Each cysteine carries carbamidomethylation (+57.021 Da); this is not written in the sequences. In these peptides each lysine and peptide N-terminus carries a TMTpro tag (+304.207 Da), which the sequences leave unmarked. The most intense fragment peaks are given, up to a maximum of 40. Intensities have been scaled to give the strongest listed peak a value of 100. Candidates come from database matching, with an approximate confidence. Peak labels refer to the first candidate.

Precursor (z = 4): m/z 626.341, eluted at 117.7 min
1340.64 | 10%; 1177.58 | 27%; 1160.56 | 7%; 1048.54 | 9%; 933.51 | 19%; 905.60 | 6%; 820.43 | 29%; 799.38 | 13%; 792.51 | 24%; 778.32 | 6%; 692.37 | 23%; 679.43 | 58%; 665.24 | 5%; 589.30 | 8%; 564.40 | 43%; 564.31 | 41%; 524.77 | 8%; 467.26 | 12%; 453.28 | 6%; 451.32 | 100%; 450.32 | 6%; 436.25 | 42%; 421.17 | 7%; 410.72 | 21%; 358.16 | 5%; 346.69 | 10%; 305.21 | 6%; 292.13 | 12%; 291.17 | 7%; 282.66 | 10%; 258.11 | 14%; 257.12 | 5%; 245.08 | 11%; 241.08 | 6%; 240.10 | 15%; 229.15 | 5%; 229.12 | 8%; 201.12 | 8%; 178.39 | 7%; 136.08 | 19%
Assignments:
- 136.08: immonium Y
- 201.12: int. LD-CO
- 229.12: int. LD
- 240.10: int. QE-H2O
- 245.08: int. DE
- 257.12: int. QQ
- 258.11: int. QE
- 292.13: int. YQ
- 305.21: tag ion
- 358.16: int. LDE
- 421.17: int. EYQ
- 436.25: b1
- 451.32: y1
- 564.31: b2
- 564.40: y2
- 679.43: y3
- 692.37: b3
- 792.51: y4
- 820.43: b4
- 905.60: y5
- 933.51: b5
- 1048.54: b6
- 1160.56: b7-NH3
- 1177.58: b7
- 1340.64: b8
Best match: MQQQLDEYQELLDIK [99%]
Elemental formula: C98[13C]14H182N22[15N]4O35S
Intensity explained: 81%
Cleavages seen: 13 of 14
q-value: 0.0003
Protein: Prelamin-A/C (LMNA, P02545)
Species: Homo sapiens
Precursor neutral mass: 2501.335 Da
Order taken from the database: Q9-E10

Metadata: The sample was taken from Homo sapiens. Experimental condition: extract: phosphopeptide enrichment (Fe-NTA). Proteolysis: trypsin. Precursors were fragmented using HCD; instrument: Orbitrap Fusion Lumos.